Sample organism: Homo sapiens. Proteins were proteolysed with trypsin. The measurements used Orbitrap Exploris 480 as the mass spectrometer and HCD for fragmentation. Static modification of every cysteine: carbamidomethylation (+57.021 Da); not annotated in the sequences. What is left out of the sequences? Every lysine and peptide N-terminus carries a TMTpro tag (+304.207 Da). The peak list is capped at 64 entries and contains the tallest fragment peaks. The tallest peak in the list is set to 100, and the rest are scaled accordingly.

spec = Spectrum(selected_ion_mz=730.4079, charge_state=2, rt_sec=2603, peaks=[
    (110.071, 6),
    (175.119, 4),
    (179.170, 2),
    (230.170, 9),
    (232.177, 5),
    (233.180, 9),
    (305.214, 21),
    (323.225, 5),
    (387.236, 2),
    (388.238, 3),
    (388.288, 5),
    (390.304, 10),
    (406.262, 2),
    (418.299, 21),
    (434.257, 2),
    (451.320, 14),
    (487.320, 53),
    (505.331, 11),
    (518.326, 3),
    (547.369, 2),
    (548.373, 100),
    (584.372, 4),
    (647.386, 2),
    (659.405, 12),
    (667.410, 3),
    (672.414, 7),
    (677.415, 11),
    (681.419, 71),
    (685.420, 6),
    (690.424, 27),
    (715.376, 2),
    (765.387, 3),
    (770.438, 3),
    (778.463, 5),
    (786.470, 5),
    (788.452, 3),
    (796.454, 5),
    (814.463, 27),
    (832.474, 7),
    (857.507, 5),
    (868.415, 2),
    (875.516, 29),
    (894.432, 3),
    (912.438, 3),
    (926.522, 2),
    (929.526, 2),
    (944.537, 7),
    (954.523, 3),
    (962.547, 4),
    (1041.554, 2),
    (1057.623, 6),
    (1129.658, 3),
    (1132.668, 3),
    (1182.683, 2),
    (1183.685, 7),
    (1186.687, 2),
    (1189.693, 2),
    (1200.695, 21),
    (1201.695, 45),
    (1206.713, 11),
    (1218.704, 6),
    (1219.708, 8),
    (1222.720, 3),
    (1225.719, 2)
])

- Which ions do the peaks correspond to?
  * 305.214 = cleaved tag
* 390.304 = a1
* 418.299 = b1
* 451.320 = y1
* 487.320 = b2-H3PO4
* 548.373 = y2
* 584.372 = b3-H3PO4
* 659.405 = y3-H2O
* 677.415 = y3
* 681.419 = precursor-H3PO4^2
* 685.420 = b4-H3PO4
* 765.387 = b4-H2O
* 778.463 = y4
* 814.463 = b5-H3PO4
* 857.507 = y5-H2O
* 875.516 = y5
* 894.432 = b5-H2O
* 912.438 = b5
* 944.537 = y6-H3PO4

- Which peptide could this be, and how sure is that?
  LS[Phospho]PTEPK - very strong

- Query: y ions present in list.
  y1, y2, y3, y4 and y5.

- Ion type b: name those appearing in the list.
  b1 and b5.

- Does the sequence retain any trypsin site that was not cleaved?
  There are none.

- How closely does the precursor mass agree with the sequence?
  The calculated m/z comes out at 730.4063, for an error of +2.2 ppm.